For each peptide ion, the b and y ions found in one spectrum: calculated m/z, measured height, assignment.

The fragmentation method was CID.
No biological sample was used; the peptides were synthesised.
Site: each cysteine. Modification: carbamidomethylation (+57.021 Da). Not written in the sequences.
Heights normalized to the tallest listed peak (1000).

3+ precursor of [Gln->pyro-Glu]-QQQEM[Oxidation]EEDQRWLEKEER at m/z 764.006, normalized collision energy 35
240.098=170 <b2>,281.153=40 <y4^2>,304.162=490 <y2>,345.674=30 <y5^2>,368.156=280 <b3>,
402.217=40 <y6^2>,433.204=110 <y3>,495.256=90 <y7^2>,497.199=300 <b4>,561.299=270 <y4>,
637.336=970 <y9^2>,644.234=200 <b5>,651.257=170 <b10^2>,690.342=410 <y5>,694.849=540 <y10^2>,
744.296=150 <b11^2>,773.277=60 <b6>,800.838=40 <b12^2>,803.426=190 <y6>,823.892=790 <y12^2>,
865.360=530 <b13^2>,897.410=1000 <y13^2>,902.320=80 <b7>,929.407=50 <b14^2>,961.931=1000 <y14^2>,
989.505=110 <y7>,993.929=400 <b15^2>,1017.347=280 <b8>,1025.960=220 <y15^2>,1058.450=210 <b16^2>,
1089.990=10 <y16^2>,1273.665=20 <y9>,1301.506=70 <b10>,1487.586=20 <b11>,1600.670=30 <b12>,
1729.712=30 <b13>

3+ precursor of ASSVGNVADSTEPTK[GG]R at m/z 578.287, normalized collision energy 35
308.182=71 <y4^2>,345.177=18 <b4>,466.743=54 <y7^2>,524.257=36 <y8^2>,609.310=54 <y10^2>,
615.357=143 <y4>,666.331=161 <y11^2>,686.347=18 <b8>,694.842=1000 <y12^2>,744.400=268 <y5>,
787.892=821 <y14^2>,831.408=36 <y15^2>

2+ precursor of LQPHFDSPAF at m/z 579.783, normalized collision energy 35
242.150=60 <b2>,334.176=50 <y3>,413.198=30 <b7^2>,421.208=30 <y4>,461.725=1000 <b8^2>,
476.262=10 <b4>,497.243=170 <b9^2>,523.241=40 <y9^2>,623.330=20 <b5>,683.304=10 <y6>,
738.357=30 <b6>,825.389=60 <b7>,917.415=220 <y8>,993.479=70 <b9>

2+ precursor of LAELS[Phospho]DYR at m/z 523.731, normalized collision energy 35
175.119=260 <y1>,185.128=320 <b2>,310.607=110 <y4^2>,314.171=300 <b3>,338.182=1000 <y2>,
367.149=150 <y5^2>,427.255=280 <b4>,431.671=240 <y6^2>,453.209=310 <y3>,467.189=420 <y7^2>,
594.253=100 <b5>,620.208=400 <y4>,709.280=420 <b6>,733.292=350 <y5>,862.334=150 <y6>,
872.344=90 <b7>,933.371=100 <y7>

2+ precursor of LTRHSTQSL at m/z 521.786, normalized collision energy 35
215.139=20 <b2>,219.134=80 <y2>,254.653=20 <b4^2>,336.669=10 <y6^2>,347.193=70 <y3>,
348.693=170 <b6^2>,371.240=70 <b3>,412.722=940 <b7^2>,414.720=60 <y7^2>,448.240=90 <y4>,
456.238=1000 <b8^2>,465.244=600 <y8^2>,508.299=160 <b4>,535.272=30 <y5>,595.331=130 <b5>,
672.331=140 <y6>,696.379=230 <b6>,824.437=240 <b7>,828.432=100 <y7>,911.469=20 <b8>,
929.480=20 <y8>

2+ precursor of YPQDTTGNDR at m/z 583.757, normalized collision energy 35
175.119=20 <y1>,261.123=60 <b2>,290.146=30 <y2>,389.182=40 <b3>,404.189=30 <y3>,
453.699=70 <y8^2>,461.210=160 <y4>,502.226=1000 <y9^2>,504.209=110 <b4>,562.258=170 <y5>,
605.257=20 <b5>,663.306=220 <y6>,706.304=10 <b6>,778.333=280 <y7>,906.391=280 <y8>,
992.396=70 <b9>,1003.444=20 <y9>

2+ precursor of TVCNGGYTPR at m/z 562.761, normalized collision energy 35
175.119=20 <y1>,201.123=80 <b2>,272.172=120 <y2>,361.154=40 <b3>,373.219=210 <y3>,
462.703=1000 <y8^2>,475.197=30 <b4>,512.237=20 <y9^2>,532.218=50 <b5>,536.283=50 <y4>,
593.304=50 <y5>,650.326=100 <y6>,752.303=60 <b7>,764.369=150 <y7>,853.351=40 <b8>,
924.399=430 <y8>,950.404=20 <b9>

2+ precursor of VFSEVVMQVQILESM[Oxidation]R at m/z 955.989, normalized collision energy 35
322.154=40 <y2>,409.186=390 <y3>,463.219=60 <b4>,496.266=70 <y8^2>,538.229=990 <y4>,
560.295=30 <y9^2>,562.287=180 <b5>,625.815=20 <y10^2>,651.313=760 <y5>,661.356=260 <b6>,
675.349=40 <y11^2>,724.884=30 <y12^2>,764.397=580 <y6>,789.405=60 <y13^2>,792.396=210 <b7>,
832.921=110 <y14^2>,892.456=1000 <y7>,906.455=90 <y15^2>,920.455=400 <b8>,991.524=490 <y8>,
1019.523=580 <b9>,1119.583=460 <y9>,1147.582=270 <b10>,1250.623=710 <y10>,1260.666=610 <b11>,
1349.692=360 <y11>,1373.750=680 <b12>,1448.760=50 <y12>,1502.792=330 <b13>,1589.824=40 <b14>,
1664.835=10 <y14>,1736.860=20 <b15>

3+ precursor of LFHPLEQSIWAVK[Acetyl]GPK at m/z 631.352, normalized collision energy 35
244.166=20 <y2>,285.684=10 <y5^2>,301.187=420 <y3>,321.203=20 <y6^2>,398.219=50 <b3>,
414.242=350 <y7^2>,433.232=20 <b7^2>,471.293=230 <y4>,476.748=70 <b8^2>,514.300=20 <y9^2>,
533.290=590 <b9^2>,570.361=290 <y5>,578.330=30 <y10^2>,608.355=40 <b5>,641.398=340 <y6>,
642.851=60 <y11^2>,661.848=260 <b11^2>,711.382=120 <b12^2>,737.398=30 <b6>,747.919=60 <y13^2>,
796.435=870 <b13^2>,816.449=70 <y14^2>,824.946=140 <b14^2>,827.477=1000 <y7>,865.457=40 <b7>,
873.472=30 <b15^2>,940.561=30 <y8>,952.489=110 <b8>,1027.594=10 <y9>,1065.573=210 <b9>

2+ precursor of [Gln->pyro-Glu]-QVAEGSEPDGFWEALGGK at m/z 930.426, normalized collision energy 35
261.156=10 <y3>,282.145=20 <b3>,374.240=40 <y4>,411.187=70 <b4>,445.277=50 <y5>,
468.209=130 <b5>,482.748=30 <y9^2>,540.261=20 <y10^2>,555.241=200 <b6>,574.320=80 <y6>,
588.788=20 <y11^2>,653.309=90 <y12^2>,684.284=100 <b7>,696.825=40 <y13^2>,725.336=190 <y14^2>,
760.399=160 <y7>,781.336=60 <b8>,789.857=150 <y15^2>,825.376=150 <y16^2>,874.910=60 <y17^2>,
896.363=50 <b9>,907.467=130 <y8>,953.385=20 <b10>,964.489=60 <y9>,1079.516=30 <y10>,
1100.453=140 <b11>,1176.568=1000 <y11>,1286.532=70 <b12>,1305.611=170 <y12>,1392.643=40 <y13>,
1415.575=30 <b13>,1449.664=80 <y14>,1486.612=30 <b14>,1599.696=90 <b15>,1656.718=20 <b16>,
1713.739=20 <b17>

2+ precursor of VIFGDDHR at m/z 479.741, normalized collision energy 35
175.119=30 <y1>,213.160=200 <b2>,312.178=130 <y2>,360.228=40 <b3>,373.664=770 <y6^2>,
417.250=20 <b4>,427.205=50 <y3>,430.206=130 <y7^2>,532.277=20 <b5>,542.232=40 <y4>,
599.253=210 <y5>,647.304=50 <b6>,746.322=1000 <y6>,784.362=20 <b7>

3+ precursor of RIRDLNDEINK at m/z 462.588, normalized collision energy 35
147.113=47 <y1>,213.650=24 <b3^2>,261.156=71 <y2>,271.164=259 <b4^2>,374.240=71 <y3>,
384.727=71 <b6^2>,426.294=12 <b3>,442.241=635 <b7^2>,503.282=106 <y4>,506.762=1000 <b8^2>,
541.320=71 <b4>,563.304=388 <b9^2>,615.328=12 <y10^2>,618.309=35 <y5>,620.326=471 <b10^2>,
845.436=59 <y7>

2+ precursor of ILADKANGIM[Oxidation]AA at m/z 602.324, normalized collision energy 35
227.175=421 <b2>,298.213=105 <b3>,308.127=553 <y3>,413.239=132 <b4>,421.212=53 <y4>,
453.721=53 <y9^2>,478.233=447 <y5>,489.240=553 <y10^2>,522.281=710 <b10^2>,541.334=105 <b5>,
545.782=421 <y11^2>,557.800=1000 <b11^2>,612.372=105 <b6>,663.313=53 <y7>,726.414=316 <b7>,
783.436=79 <b8>,791.408=132 <y8>,896.520=710 <b9>,906.435=184 <y9>,977.472=895 <y10>,
1043.555=158 <b10>,1090.556=53 <y11>